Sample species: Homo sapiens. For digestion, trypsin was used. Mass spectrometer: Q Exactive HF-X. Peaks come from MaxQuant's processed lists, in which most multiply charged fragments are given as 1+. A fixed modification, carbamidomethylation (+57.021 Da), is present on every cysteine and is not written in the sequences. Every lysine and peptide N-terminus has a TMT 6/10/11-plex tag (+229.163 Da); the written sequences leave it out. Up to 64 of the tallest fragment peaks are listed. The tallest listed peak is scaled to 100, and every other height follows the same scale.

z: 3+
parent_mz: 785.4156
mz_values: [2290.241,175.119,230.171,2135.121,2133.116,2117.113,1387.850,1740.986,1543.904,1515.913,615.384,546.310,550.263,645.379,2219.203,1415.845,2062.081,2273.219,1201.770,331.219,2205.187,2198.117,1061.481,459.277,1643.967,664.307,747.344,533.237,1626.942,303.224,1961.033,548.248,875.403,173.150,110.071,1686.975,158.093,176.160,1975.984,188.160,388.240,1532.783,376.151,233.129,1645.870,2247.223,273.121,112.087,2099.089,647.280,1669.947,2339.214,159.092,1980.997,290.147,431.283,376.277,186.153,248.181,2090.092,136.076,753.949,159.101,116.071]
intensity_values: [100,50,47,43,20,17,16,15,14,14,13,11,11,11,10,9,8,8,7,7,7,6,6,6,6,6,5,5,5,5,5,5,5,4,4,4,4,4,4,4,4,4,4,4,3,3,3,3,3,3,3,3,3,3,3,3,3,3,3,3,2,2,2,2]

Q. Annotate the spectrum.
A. y1 = 175.12; y2 = 290.15; y4 = 550.26; y5 = 664.31; b1 = 331.22; b2 = 388.24; b3 = 459.28; b4 = 546.31; b5 = 645.38; b8²⁺ = 615.38; b9 = 1415.85; b10 = 1543.90; y1-NH3 = 158.09; y2-NH3 = 273.12; y4-NH3 = 533.24; y5-NH3 = 647.28; y6-CH4SO = 747.34; y7-CH4SO = 875.40; y8-CH4SO = 1061.48; y10-CH4SO = 1532.78; y11-CH4SO = 1645.87; b11-CH4SO = 1626.94; b12-CH4SO = 1740.99; a1 = 303.22; a3 = 431.28; a9 = 1387.85; a10 = 1515.91; int(PYD) = 376.15; R-NH3 immonium = 112.09; Y immonium = 136.08; W immonium = 159.09; cleaved tag = 230.17

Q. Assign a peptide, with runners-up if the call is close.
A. TGASVLNKWQM[Oxidation]NPYDR (0.99)

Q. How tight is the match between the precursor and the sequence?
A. Computed m/z 785.4158, giving -0.2 ppm error.

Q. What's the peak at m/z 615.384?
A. m/z 615.384 is assigned as b8²⁺, that is, the first 8 residues (TGASVLNK), charge 2+.

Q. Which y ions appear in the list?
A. y1, y2, y4 and y5.

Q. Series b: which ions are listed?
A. b1, b2, b3, b4, b5, b8, b9 and b10.